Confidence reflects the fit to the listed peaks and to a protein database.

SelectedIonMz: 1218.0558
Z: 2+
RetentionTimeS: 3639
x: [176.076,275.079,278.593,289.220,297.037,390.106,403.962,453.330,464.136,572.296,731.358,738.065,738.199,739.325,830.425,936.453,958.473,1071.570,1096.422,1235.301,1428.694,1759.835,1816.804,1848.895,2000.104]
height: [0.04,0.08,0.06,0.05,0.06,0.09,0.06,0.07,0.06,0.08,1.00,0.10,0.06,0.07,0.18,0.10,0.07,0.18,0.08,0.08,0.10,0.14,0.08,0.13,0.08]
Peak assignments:
ion	m/z
b2	275.079
b3	390.106
y6	731.358
y7	830.425
y8	958.473
y9	1071.570
y12	1428.694
y15	1759.835
ID: NC[Carbamidomethyl]DSAQSLMDEILQVPQEETK, probability 0.90
Chemical formula: C99H163N27O40S2; Monoisotopic mass: 2434.0992 Da; Source protein: Uncharacterized protein (HMP0721_1535, E6MHQ0); Location: 333-353; Precursor neutral mass: 2434.097 Da; Order not shown by the fragments: N1-C2, S4-Q6, S7-M9, D10-I12, P16-K21

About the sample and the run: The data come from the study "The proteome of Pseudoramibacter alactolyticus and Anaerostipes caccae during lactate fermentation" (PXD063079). Organisms in this study: Anaerostipes caccae and Pseudoramibacter alactolyticus. Sample conditions: material: cells; time: mid-exponential phase. Proteolytic enzyme: trypsin. MS2 spectra: HCD, acquired on Q Exactive.